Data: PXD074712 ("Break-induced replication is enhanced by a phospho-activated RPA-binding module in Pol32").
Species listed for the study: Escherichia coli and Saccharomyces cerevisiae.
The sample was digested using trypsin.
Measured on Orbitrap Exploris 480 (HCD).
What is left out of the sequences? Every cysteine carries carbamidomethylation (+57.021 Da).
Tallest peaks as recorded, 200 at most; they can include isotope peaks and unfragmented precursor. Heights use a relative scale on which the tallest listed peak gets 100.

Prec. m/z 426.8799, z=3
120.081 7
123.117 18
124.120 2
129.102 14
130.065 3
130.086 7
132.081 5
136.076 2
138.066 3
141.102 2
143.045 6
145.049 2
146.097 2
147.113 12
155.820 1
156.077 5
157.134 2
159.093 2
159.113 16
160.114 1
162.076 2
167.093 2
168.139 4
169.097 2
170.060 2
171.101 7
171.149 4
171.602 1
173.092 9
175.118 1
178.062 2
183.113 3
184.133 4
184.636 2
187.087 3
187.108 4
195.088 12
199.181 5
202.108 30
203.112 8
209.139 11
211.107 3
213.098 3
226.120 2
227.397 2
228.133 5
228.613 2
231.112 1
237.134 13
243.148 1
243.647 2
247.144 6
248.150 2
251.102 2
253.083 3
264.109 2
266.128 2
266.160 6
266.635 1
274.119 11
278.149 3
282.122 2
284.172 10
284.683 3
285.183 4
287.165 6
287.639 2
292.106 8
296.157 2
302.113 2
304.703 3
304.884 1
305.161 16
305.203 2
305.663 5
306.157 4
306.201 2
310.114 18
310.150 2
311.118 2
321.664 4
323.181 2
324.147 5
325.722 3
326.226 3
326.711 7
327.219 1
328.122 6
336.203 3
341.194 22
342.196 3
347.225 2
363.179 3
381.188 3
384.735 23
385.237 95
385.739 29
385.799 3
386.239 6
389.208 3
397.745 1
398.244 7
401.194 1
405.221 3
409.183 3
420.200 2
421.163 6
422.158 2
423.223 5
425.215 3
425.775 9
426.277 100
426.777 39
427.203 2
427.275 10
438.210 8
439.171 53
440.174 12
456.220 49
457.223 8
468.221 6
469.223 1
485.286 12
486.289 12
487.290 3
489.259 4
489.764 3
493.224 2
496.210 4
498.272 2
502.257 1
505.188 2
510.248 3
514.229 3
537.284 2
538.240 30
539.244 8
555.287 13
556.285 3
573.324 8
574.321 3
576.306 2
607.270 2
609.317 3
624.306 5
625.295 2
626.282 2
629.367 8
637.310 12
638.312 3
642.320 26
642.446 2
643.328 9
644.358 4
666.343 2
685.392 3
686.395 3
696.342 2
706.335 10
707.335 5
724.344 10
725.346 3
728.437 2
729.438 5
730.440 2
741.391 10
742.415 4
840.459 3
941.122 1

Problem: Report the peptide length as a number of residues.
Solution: Peptide length = 11 residues.

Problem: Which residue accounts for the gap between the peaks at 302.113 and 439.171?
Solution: The difference is 137.058, which corresponds to histidine (H), residue mass 137.059.

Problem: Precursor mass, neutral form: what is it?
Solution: (m/z − 1.00728) × 3 = 1277.618 Da.

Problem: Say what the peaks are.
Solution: 129.102 -> y1-H2O; 130.086 -> y1-NH3; 147.113 -> y1; 159.093 -> imm W; 171.101 -> y3²⁺; 171.602 -> y3²⁺ isotope; 228.613 -> y4²⁺; 266.160 -> y2-H2O; 274.119 -> a2; 278.149 -> y5²⁺; 284.172 -> y2; 302.113 -> b2; 310.114 -> int(DGH); 310.150 -> b5-H2O²⁺; 311.118 -> int(DGH) isotope; 321.664 -> y6²⁺; 323.181 -> y3-H2O; 336.203 -> int(HVV); 341.194 -> y3; 342.196 -> y3 isotope; 409.183 -> int(VDGH); 421.163 -> b3-H2O; 438.210 -> y4-H2O; 439.171 -> b3; 440.174 -> b3 isotope; 456.220 -> y4; 457.223 -> y4 isotope; 489.259 -> y9²⁺; 489.764 -> y9²⁺ isotope; 510.248 -> a4; 537.284 -> y5-H2O; 538.240 -> b4; 539.244 -> b4 isotope; 555.287 -> y5; 556.285 -> y5 isotope; 609.317 -> a5; 624.306 -> y6-H2O; 625.295 -> y6-NH3; 637.310 -> b5; 638.312 -> b5 isotope; 642.320 -> y6; 643.328 -> y6 isotope; 696.342 -> a6; 706.335 -> b6-H2O; 707.335 -> b6-H2O isotope; 724.344 -> b6; 725.346 -> b6 isotope; 741.391 -> y7; 840.459 -> y8

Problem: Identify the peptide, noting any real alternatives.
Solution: DWHVVSVDGHK
Estimated probability: 99%

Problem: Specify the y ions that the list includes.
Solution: y1, y2, y3, y4, y5, y6, y7, y8 and y9.

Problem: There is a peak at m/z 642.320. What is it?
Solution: m/z 642.320 is due to y6, that is, the last 6 residues (SVDGHK), charge 1+.